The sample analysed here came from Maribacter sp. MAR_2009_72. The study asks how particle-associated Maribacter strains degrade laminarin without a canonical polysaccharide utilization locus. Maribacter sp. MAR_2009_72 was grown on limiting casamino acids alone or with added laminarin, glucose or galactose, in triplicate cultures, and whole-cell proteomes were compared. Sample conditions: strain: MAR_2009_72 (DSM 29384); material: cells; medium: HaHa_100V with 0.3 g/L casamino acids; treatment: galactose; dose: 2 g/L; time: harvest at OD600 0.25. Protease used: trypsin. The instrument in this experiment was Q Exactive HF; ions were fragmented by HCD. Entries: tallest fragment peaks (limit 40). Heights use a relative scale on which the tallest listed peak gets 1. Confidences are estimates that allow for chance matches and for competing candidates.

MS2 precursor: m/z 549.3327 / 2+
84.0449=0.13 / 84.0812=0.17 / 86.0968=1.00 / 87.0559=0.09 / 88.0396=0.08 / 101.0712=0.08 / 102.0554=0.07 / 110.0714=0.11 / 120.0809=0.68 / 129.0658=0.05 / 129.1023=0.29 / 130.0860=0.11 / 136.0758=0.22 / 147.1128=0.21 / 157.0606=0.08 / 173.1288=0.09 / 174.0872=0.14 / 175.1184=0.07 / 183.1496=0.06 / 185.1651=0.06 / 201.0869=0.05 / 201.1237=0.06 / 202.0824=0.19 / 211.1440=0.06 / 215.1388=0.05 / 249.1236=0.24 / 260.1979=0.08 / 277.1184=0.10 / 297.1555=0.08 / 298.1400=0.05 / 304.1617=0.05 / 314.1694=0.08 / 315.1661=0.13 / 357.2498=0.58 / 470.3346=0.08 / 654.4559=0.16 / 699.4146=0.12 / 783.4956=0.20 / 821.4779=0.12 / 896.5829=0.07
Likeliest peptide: NSLEALIPIK [70%] / NSLEAILPIK [25%]
The I/L forms fit the peaks equally well.
Matched peaks for the leading candidate: 84.0449 -> E-H2O immonium, 84.0812 -> K-NH3 immonium, 86.0968 -> L/I immonium, 87.0559 -> a(1), 102.0554 -> E immonium, 129.1023 -> y(1)-H2O, 130.0860 -> y(1)-NH3, 147.1128 -> y(1), 173.1288 -> int(SL-CO), 174.0872 -> a(2), 183.1496 -> int(IP-CO), 201.0869 -> int(EA), 201.1237 -> int(SL), 202.0824 -> b(2), 211.1440 -> int(IP), 260.1979 -> y(2), 297.1555 -> b(3)-H2O, 298.1400 -> b(3)-NH3, 314.1694 -> int(LEA), 315.1661 -> b(3), 357.2498 -> y(3), 470.3346 -> y(4), 654.4559 -> y(6), 783.4956 -> y(7), 896.5829 -> y(8)